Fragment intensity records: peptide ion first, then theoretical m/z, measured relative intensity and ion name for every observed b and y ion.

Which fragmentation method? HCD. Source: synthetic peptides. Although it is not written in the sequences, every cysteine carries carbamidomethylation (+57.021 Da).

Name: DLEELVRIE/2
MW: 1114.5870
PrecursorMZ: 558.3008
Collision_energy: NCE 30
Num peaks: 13
148.060 11 y1
229.118 70 b2
261.145 15 y2
358.161 26 b3
417.246 66 y3
428.232 6 b7(2+)
487.203 19 b4
516.314 72 y4
600.288 6 b5
629.398 70 y5
758.441 100 y6
855.457 15 b7
887.483 94 y7

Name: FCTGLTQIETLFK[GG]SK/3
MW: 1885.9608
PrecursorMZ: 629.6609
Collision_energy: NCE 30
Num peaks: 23
147.113 7 y1
234.145 15 y2
308.106 26 b2
368.721 4 y5(2+)
409.154 5 b3
419.245 4 y6(2+)
466.175 7 b4
476.283 39 y3
540.308 3 y8(2+)
579.260 26 b5
623.351 100 y4
654.862 6 y10(2+)
680.307 11 b6
736.435 41 y5
739.914 3 y12(2+)
808.366 42 b7
837.483 88 y6
870.453 5 y14(2+)
870.935 3 b14(2+)
921.450 14 b8
966.525 79 y7
1079.609 28 y8
1207.668 5 y9

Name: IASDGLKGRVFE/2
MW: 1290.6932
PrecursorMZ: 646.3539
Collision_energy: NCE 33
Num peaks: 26
148.060 7 y1
185.128 37 b2
272.160 6 b3
295.129 10 y2
368.211 7 y6(2+)
387.187 9 b4
424.753 2 y7(2+)
444.209 8 b5
449.759 7 b9(2+)
453.264 33 y8(2+)
499.293 5 b10(2+)
510.777 17 y9(2+)
550.298 4 y4
554.293 67 y10(2+)
557.293 3 b6
572.827 9 b11(2+)
589.812 100 y11(2+)
607.320 53 y5
685.388 2 b7
735.415 52 y6
848.499 11 y7
905.520 51 y8
997.579 1 b10
1020.547 18 y9
1107.579 38 y10
1178.616 14 y11